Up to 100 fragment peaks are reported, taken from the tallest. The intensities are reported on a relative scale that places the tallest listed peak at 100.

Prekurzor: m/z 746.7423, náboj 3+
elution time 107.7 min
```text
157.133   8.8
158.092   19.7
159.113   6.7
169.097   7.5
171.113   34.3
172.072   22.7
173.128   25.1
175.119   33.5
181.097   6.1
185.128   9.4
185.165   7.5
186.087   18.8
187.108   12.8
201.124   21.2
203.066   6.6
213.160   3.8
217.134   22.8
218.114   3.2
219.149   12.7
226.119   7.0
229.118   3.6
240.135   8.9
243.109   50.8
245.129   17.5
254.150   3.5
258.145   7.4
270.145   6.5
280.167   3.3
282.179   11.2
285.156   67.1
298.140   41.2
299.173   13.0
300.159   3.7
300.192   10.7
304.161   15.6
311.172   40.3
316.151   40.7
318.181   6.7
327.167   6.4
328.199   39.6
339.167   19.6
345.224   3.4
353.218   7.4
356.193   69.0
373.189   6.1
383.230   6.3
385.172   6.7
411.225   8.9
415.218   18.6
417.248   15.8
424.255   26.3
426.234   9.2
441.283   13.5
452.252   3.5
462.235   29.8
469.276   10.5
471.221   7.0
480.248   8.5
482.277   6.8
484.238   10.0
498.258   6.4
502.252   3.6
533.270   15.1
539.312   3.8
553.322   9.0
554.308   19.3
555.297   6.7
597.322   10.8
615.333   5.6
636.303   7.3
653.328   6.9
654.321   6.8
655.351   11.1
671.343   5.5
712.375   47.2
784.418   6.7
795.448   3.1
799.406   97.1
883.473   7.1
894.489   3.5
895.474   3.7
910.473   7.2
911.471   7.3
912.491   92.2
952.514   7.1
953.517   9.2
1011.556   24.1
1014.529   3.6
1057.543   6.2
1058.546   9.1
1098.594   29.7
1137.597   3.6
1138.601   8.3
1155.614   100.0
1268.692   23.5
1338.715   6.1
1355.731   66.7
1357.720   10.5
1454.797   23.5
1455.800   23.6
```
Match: IGNAIDSIVSLGSVLSGTHLER
Match probability: 99%
Lower-ranked matches: n/a
Mass error: +1.6 ppm
Backbone bonds with an ion: 19 of 21
Order not fixed by the main ion series: I1-G2, D6-S7
Peaks accounted for: y1 = 175.119, y2 = 304.161, y3 = 417.248, y4 = 554.308, y5 = 655.351, y6 = 712.375, y7 = 799.406, y8 = 912.491, y9 = 1011.556, y10 = 1098.594, y11 = 1155.614, y12 = 1268.692, y13 = 1355.731, y14 = 1454.797, b2 = 171.113, b3 = 285.156, b4 = 356.193, b5 = 469.276, b7 = 671.343, b8 = 784.418, y1-NH3 = 158.092, y8-H2O = 894.489, y8-NH3 = 895.474, y11-H2O = 1137.597, y11-NH3 = 1138.601, y13-NH3 = 1338.715, b4-NH3 = 339.167, b5-NH3 = 452.252, b7-H2O = 653.328, b10-H2O = 952.514, a4 = 328.199, a5 = 441.283, AI-CO internal = 157.133, VS-CO internal = 159.113, VS-H2O internal = 169.097, GN internal = 172.072, SI-CO internal = 173.128, AI internal = 185.128, IV-CO internal = 185.165, NA internal = 186.087, VS internal = 187.108, SI internal = 201.124, DS internal = 203.066, IV internal = 213.160, ID internal = 229.118, SLG-H2O internal = 240.135, GNA internal = 243.109, SLG internal = 258.145, SIV-H2O internal = 282.179, IDS-H2O internal = 298.140, NAI internal = 299.173, SIV internal = 300.192, IDS internal = 316.151, DSIV internal = 415.218, y14 isotope = 1455.800

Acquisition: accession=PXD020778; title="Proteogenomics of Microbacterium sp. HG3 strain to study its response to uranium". The sample was sourced from Microbacterium sp. Sample details: strain: HG3. Protease used: trypsin. Instrument: Q Exactive HF.